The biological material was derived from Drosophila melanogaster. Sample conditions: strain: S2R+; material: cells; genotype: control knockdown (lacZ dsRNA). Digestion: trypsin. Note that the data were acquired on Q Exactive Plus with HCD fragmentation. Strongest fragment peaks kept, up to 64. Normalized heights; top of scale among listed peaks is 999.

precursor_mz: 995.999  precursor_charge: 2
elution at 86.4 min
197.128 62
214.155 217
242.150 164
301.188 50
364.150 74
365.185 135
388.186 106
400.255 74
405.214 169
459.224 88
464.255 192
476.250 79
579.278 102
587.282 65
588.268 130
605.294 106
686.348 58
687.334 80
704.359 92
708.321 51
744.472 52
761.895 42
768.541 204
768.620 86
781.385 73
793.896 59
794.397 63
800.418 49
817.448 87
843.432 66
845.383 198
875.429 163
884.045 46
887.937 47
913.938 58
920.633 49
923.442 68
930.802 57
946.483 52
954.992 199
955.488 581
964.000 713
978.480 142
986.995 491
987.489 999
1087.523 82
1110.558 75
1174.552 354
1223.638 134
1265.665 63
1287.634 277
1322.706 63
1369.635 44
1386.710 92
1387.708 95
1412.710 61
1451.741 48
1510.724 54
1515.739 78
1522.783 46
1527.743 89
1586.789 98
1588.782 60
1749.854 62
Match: QLYAEVISNKHEDVM[+15.9949]AK (prob. 99%)
Mods: oxidation on M15
Matched intensity: 80%
Cleavages seen: 12 of 16
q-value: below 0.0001
Observed mass: 1989.983 Da
Fragment assignments: a2 (214.155), b2 (242.150), y3-CH4SO (301.188), internal YAE (364.150), y3 (365.185), b3-NH3 (388.186), y4-CH4SO (400.255), b3 (405.214), b4-NH3 (459.224), y4 (464.255), b4 (476.250), y5 (579.278), b5-H2O (587.282), b5-NH3 (588.268), b5 (605.294), b6-H2O (686.348), b6-NH3 (687.334), b6 (704.359), y6 (708.321), y14-CH4SO²⁺ (761.895), y7-CH4SO (781.385), y14²⁺ (793.896), y14²⁺ iso1 (794.397), b7-NH3 (800.418), b7 (817.448), y15-CH4SO²⁺ (843.432), y7 (845.383), y15²⁺ (875.429), b16-H2O²⁺ (913.938), precursor-CH4SO²⁺ (964.000), precursor-H2O²⁺ (986.995), precursor-NH3²⁺ (987.489), y9 (1087.523), y10-CH4SO (1110.558), y10 (1174.552), y11-CH4SO (1223.638), b11-H2O (1265.665), y11 (1287.634), y12-CH4SO (1322.706), y12 (1386.710), y12 iso1 (1387.708), b12 (1412.710), y13-CH4SO (1451.741), b13-NH3 (1510.724), y13 (1515.739), y14-CH4SO (1522.783), b13 (1527.743), y14 (1586.789), y15 (1749.854)